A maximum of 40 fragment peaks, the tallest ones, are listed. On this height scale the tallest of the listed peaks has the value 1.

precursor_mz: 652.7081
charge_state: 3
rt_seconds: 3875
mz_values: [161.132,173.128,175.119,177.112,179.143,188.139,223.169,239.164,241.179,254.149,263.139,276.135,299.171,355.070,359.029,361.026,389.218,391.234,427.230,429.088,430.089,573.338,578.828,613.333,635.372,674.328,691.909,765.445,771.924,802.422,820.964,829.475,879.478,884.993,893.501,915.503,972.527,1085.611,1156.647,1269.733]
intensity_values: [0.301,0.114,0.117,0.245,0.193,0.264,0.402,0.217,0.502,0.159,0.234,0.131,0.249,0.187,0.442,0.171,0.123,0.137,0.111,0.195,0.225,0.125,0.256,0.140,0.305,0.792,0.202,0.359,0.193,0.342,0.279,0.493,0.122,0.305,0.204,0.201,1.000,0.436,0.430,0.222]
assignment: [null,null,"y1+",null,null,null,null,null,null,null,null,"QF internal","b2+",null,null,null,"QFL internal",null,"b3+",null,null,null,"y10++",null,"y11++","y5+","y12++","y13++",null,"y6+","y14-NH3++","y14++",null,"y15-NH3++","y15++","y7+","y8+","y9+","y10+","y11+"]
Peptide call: [Carbamidomethyl]-IQQFLLAIGIKPEC[Carbamidomethyl]LR (uncertain, 60%); else none of these (uncertain, 40%)

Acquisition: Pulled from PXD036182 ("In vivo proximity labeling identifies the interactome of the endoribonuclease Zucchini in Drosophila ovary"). This sample is of Drosophila melanogaster origin. Experimental condition: material: ovary; extract: streptavidin-enriched biotinylated peptides. Digestion protease: trypsin. MS instrument: Orbitrap Eclipse | fragmentation: HCD.